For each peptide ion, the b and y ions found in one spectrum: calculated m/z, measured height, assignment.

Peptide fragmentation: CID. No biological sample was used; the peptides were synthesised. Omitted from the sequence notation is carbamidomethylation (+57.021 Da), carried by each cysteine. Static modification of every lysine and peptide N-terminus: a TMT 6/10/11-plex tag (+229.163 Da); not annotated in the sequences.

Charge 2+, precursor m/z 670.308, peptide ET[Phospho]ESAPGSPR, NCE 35
[272.172, 900] y2
[359.204, 1400] y3
[416.225, 200] y4
[513.278, 8301] y5
[540.227, 2300] b2
[584.315, 2500] y6
[756.301, 900] b4
[800.390, 10000] y8
[827.339, 2100] b5
[981.404, 500] y9
[1068.445, 400] b8
[1165.498, 300] b9

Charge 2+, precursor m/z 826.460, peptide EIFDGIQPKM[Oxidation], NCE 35
[359.213, 1000] b1
[472.297, 1100] b2
[619.365, 1000] b3
[620.364, 3301] y3
[734.392, 10000] b4
[743.937, 4299] b9^2
[748.422, 900] y4
[791.414, 700] b5
[861.507, 100] y5
[904.498, 2200] b6
[918.528, 5601] y6
[1032.556, 4900] b7
[1033.555, 1700] y7
[1180.623, 800] y8
[1293.707, 500] y9

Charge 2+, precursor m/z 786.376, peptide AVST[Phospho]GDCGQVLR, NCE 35
[288.203, 200] y2
[301.207, 1300] b1
[387.271, 300] y3
[400.276, 1700] b2
[487.308, 1200] b3
[515.330, 200] y4
[572.352, 1000] y5
[586.742, 400] y10^2
[668.322, 400] b4
[725.343, 500] b5
[732.382, 10000] y6
[840.370, 4199] b6
[847.409, 400] y7
[904.431, 7998] y8
[1000.401, 300] b7
[1057.422, 600] b8
[1085.445, 200] y9
[1172.477, 600] y10
[1185.481, 300] b9
[1271.545, 400] y11
[1284.549, 300] b10
[1397.633, 900] b11

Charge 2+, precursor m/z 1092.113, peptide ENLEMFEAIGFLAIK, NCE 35
[359.213, 700] b1
[376.276, 3999] y1
[473.256, 1400] b2
[489.360, 2600] y2
[560.397, 3301] y3
[586.340, 1500] b3
[673.481, 2400] y4
[715.382, 5400] b4
[820.549, 1801] y5
[846.423, 4700] b5
[877.571, 10000] y6
[913.010, 200] y14^2
[990.655, 3899] y7
[993.491, 3799] b6
[1061.692, 4800] y8
[1122.534, 5400] b7
[1190.735, 2800] y9
[1193.571, 7598] b8
[1306.655, 7500] b9
[1337.803, 3401] y10
[1363.677, 2500] b10
[1468.844, 3701] y11
[1510.745, 2600] b11
[1597.886, 1801] y12
[1623.829, 2600] b12
[1694.866, 2500] b13
[1710.970, 600] y13
[1807.950, 2400] b14
[1825.013, 1000] y14

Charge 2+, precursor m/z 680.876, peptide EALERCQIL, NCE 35
[245.186, 100] y2
[359.213, 1500] b1
[414.742, 1100] b5^2
[430.250, 1200] b2
[466.255, 200] y7^2
[494.758, 1400] b6^2
[533.275, 200] y4
[543.334, 2000] b3
[558.787, 7998] b7^2
[615.329, 10000] b8^2
[689.376, 2300] y5
[818.419, 800] y6
[828.478, 600] b5
[931.503, 900] y7
[988.508, 200] b6
[1002.540, 3000] y8
[1116.567, 600] b7

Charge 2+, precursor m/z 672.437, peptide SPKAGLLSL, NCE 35
[317.202, 1100] b1
[421.779, 500] b4^2
[450.289, 1500] b5^2
[506.831, 7300] b6^2
[514.339, 300] y8^2
[563.373, 10000] b7^2
[606.889, 6899] b8^2
[771.513, 200] b3
[842.550, 200] b4
[899.571, 100] b5
[1012.656, 300] b6
[1027.671, 2600] y8
[1125.740, 100] b7

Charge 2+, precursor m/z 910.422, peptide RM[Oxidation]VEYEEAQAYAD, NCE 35
[591.787, 1364] b7^2
[627.305, 909] b8^2
[691.335, 5000] b9^2
[726.853, 10000] b10^2
[761.418, 909] b4
[767.321, 454] y7
[808.385, 9092] b11^2
[843.903, 9546] b12^2
[1053.524, 909] b6
[1182.566, 909] b7
[1452.699, 454] b10

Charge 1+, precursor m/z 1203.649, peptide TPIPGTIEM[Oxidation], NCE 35
[428.271, 100] b2
[541.355, 7798] b3
[638.407, 200] b4
[663.302, 10000] y6
[695.429, 500] b5
[776.386, 100] y7
[796.477, 2500] b6
[873.439, 5400] y8
[909.561, 4399] b7
[1038.603, 8599] b8

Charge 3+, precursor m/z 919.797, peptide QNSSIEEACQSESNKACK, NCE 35
[358.229, 400] b1
[376.276, 700] y1
[472.272, 300] b2
[482.804, 300] y4^2
[536.306, 600] y2
[539.826, 400] y5^2
[559.304, 400] b3
[583.342, 800] y6^2
[607.344, 800] y3
[646.336, 700] b4
[647.863, 600] y7^2
[691.379, 800] y8^2
[755.408, 400] y9^2
[759.420, 1100] b5
[835.424, 600] y10^2
[870.942, 1801] y11^2
[888.462, 10000] b6
[935.464, 700] y12^2
[964.601, 200] y4
[999.985, 500] y13^2
[1017.505, 1000] b7
[1056.527, 400] y14^2
[1076.023, 600] b15^2
[1078.644, 300] y5
[1088.542, 900] b8
[1100.043, 600] y15^2
[1111.542, 800] b16^2
[1143.559, 700] y16^2
[1165.676, 700] y6
[1191.557, 1000] b17^2
[1200.580, 1600] y17^2
[1248.573, 400] b9
[1294.719, 300] y7
[1376.631, 200] b10
[1381.751, 300] y8
[1463.663, 300] b11
[1592.706, 500] b12
[1679.738, 200] b13
[1740.877, 100] y11

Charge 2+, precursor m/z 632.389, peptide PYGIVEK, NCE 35
[327.223, 200] b1
[359.239, 300] y4^2
[376.276, 7798] y1
[490.286, 4800] b2
[505.318, 6299] y2
[547.308, 6499] b3
[604.387, 10000] y3
[660.392, 6802] b4
[717.471, 2600] y4
[759.460, 5200] b5
[774.492, 8398] y5
[888.503, 6099] b6
[937.556, 2700] y6

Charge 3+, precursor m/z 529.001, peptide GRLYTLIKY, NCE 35
[182.081, 417] y1
[222.150, 1250] b2^2
[278.692, 417] b3^2
[287.192, 417] b1
[360.224, 833] b4^2
[383.257, 208] y4^2
[410.748, 1875] b5^2
[443.293, 208] b2
[467.290, 3958] b6^2
[515.313, 417] y6^2
[539.339, 10000] y2
[652.423, 5835] y3
[702.461, 2500] b8^2
[719.440, 208] b4
[765.507, 2291] y4
[820.488, 208] b5
[866.555, 833] y5
[933.572, 833] b6
[1029.618, 417] y6
[1046.656, 1042] b7
[1142.702, 208] y7

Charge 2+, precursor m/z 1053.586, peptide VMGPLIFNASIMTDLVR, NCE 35
[329.239, 2600] b1
[387.271, 2700] y3
[460.279, 3701] b2
[502.298, 400] y4
[517.301, 3401] b3
[603.346, 500] y5
[614.353, 600] b4
[727.437, 5098] b5
[734.387, 1600] y6
[795.440, 300] y14^2
[823.950, 100] y15^2
[840.521, 6401] b6
[847.471, 900] y7
[889.471, 200] y16^2
[934.503, 2100] y8
[987.590, 2800] b7
[1005.540, 2600] y9
[1101.633, 2000] b8
[1119.583, 3601] y10
[1172.670, 1700] b9
[1259.702, 1000] b10
[1266.651, 10000] y11
[1372.786, 1100] b11
[1379.735, 3501] y12
[1492.819, 500] y13
[1503.827, 1000] b12
[1589.872, 5298] y14
[1604.874, 500] b13
[1646.893, 7100] y15
[1719.901, 3501] b14
[1777.934, 7900] y16
[1832.985, 300] b15
[1932.054, 900] b16